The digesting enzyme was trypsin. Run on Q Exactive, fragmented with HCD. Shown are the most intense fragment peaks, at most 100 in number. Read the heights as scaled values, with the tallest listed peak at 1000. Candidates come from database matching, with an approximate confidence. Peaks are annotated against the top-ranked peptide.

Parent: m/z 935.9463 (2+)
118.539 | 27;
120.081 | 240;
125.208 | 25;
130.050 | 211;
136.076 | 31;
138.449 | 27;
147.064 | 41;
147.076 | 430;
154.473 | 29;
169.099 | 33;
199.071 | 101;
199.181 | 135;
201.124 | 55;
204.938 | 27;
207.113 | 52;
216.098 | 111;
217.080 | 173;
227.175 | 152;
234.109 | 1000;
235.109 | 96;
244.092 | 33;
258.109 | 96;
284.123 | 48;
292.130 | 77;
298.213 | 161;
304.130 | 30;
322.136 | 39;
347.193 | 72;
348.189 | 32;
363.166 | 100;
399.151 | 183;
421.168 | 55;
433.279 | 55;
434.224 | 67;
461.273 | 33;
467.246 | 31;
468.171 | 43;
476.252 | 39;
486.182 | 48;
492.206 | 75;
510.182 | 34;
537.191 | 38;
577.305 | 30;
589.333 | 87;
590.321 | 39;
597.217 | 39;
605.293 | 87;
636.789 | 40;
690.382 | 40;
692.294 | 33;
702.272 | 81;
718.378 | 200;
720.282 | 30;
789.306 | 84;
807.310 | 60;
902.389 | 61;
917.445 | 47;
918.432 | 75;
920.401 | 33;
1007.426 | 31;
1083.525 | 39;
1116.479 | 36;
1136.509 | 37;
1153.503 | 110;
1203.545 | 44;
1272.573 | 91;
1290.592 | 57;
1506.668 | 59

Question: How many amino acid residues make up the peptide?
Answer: Residue count: 17.

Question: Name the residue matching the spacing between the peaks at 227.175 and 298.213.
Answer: A difference of 71.038 is observed; it matches alanine (A), residue mass 71.037.

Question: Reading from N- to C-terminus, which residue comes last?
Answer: The residue is glutamine (Q).

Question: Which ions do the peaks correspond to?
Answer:
  147.076 y1
  234.109 y2
  347.193 y3
  434.224 y4
  1153.503 y11
  227.175 b2
  298.213 b3
  461.273 b4
  589.333 b5
  718.378 b6
  1203.545 b11
  1290.592 b12
  130.050 y1-NH3
  216.098 y2-H2O
  217.080 y2-NH3
  1272.573 b12-H2O
  1506.668 b14-H2O
  199.181 a2
  433.279 a4
  690.382 a6
  169.099 int PA
  201.124 int SL
  207.113 int AY-CO
  235.109 int AY
  258.109 int QE
  284.123 int PAD
  292.130 int YQ
  348.189 int IAY
  363.166 int AYQ
  399.151 int PADD
  476.252 int IAYQ
  486.182 int PADDS
  492.206 int AYQE
  120.081 imm(F)
  136.076 imm(Y)

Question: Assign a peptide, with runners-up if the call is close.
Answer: LIAYQEPADDSSFSLSQ
Conf.: almost certain, 99%

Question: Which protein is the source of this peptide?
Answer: Stimulator of interferon genes protein (STING1, Q86WV6), residues 311 to 327.